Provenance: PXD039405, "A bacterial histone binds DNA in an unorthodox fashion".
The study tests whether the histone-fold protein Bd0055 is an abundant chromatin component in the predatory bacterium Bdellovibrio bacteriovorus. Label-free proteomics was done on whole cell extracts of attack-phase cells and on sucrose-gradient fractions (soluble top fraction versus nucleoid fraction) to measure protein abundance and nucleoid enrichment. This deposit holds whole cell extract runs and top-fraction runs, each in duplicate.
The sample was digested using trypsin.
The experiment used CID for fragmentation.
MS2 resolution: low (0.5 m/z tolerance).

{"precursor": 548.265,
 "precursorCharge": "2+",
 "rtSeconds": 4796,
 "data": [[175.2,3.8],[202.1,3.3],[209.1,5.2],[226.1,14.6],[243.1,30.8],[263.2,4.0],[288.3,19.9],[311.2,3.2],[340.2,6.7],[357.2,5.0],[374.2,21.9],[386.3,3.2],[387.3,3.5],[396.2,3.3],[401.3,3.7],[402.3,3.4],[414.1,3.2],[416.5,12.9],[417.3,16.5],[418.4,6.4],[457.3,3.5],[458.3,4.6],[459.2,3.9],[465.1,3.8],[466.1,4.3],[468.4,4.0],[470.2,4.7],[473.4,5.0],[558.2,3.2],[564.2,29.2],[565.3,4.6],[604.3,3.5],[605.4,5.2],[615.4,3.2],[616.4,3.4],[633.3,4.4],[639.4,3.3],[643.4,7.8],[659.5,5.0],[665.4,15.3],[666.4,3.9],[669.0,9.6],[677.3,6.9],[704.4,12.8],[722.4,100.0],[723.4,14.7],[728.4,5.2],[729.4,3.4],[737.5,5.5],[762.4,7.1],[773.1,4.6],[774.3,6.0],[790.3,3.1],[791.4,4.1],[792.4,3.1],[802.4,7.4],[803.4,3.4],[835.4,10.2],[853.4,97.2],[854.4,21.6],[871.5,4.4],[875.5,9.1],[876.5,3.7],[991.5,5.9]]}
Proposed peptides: {"NQMGTFEIR": "very strong, 99%"}
PTMs: none | Molecular formula: C46H74N14O15S | Calculated mass: 1094.5179 Da | Bond coverage: 7 of 8 | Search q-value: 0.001 | From protein: DUF4340 domain-containing protein (Bd1026, Q6MP40) | Taxon: Bdellovibrio bacteriovorus | Order not fixed by the main ion series: N1-Q2
Fragment annotation:
- 175.2: y1
- 226.1: b2-NH3
- 243.1: b2
- 288.3: y2
- 357.2: b3-NH3
- 374.2: b3
- 414.1: b4-NH3
- 417.3: y3
- 418.4: y3 M+1
- 564.2: y4
- 565.3: y4 M+1
- 665.4: y5
- 666.4: y5 M+1
- 704.4: y6-H2O
- 722.4: y6
- 723.4: y6 M+1
- 790.3: b7-H2O
- 791.4: b7-NH3
- 835.4: y7-H2O
- 853.4: y7
- 854.4: y7 M+1